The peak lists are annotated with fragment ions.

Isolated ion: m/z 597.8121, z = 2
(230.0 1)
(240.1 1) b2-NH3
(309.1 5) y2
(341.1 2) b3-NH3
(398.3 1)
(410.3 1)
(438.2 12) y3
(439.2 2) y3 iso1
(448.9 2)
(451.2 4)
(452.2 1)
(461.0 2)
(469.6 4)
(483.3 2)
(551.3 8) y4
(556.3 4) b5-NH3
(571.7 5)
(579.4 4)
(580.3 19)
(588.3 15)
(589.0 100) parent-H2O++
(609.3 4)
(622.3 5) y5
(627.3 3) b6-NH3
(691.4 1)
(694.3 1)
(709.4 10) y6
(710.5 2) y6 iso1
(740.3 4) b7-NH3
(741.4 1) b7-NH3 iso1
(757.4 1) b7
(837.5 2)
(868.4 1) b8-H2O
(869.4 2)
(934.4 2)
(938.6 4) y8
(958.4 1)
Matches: {"QQTQSALEQR[Label:13C(6)]": "99%"}
Elemental formula: C41[13C]6H81N17O19
Explained intensity: 69%
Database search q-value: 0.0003
From protein: C2 domain-containing protein 5 (C2CD5, Q86YS7)
Position in protein: 337-346
Protein's organism: Homo sapiens

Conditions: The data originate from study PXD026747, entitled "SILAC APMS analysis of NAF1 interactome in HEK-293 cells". Organism of origin: Homo sapiens. Protease for the digest: trypsin. The instrument used was LTQ Orbitrap Elite. Expect fragment mass errors of up to 0.5 m/z.